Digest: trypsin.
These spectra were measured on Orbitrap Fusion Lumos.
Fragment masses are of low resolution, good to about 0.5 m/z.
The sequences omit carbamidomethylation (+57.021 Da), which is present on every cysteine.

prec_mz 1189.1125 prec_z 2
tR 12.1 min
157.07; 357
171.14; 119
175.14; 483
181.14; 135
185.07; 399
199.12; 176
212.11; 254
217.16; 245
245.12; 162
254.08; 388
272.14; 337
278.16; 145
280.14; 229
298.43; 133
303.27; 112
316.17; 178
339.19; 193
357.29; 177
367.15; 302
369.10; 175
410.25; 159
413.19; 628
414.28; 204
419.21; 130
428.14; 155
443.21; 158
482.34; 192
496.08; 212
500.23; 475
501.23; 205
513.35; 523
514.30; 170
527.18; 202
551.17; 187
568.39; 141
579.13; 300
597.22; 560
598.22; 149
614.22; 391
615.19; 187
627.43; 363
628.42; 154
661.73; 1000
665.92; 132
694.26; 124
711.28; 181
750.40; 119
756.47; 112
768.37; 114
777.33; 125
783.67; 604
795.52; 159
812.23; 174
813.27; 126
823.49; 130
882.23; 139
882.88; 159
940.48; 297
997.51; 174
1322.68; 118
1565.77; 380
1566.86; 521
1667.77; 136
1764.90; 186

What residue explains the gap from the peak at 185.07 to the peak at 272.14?
Between the peaks lies a gap of 87.07, matching serine (S), for which the residue mass is 87.03.

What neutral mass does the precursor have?
2376.210 Da, from (m/z − 1.00728) × 2.

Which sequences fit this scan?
{"SPSLDNPTPFPNLGPSENPLKR": 0.99}

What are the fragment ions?
y1: 175.14
y2: 303.27
y4: 513.35
y5: 627.43
y6: 756.47
y8: 940.48
y9: 997.51
y12++: 661.73
y14: 1565.77
y14++: 783.67
b2: 185.07
b3: 272.14
b5: 500.23
b6: 614.22
b7: 711.28
b8: 812.23
b3-H2O: 254.08
b4-H2O: 367.15
b5-H2O: 482.34
b6-NH3: 597.22
b7-NH3: 694.26
a2: 157.07
a4: 357.29
b5 13C: 501.23
y4 13C: 514.30
b6-NH3 13C: 598.22
b6 13C: 615.19
y5 13C: 628.42

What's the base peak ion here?
m/z 661.73 is assigned as y12++, that is, the last 12 residues (PNLGPSENPLKR), charge 2+.

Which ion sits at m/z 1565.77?
mz=1565.77; ion=y14; description=the last 14 residues (PFPNLGPSENPLKR), charge 1+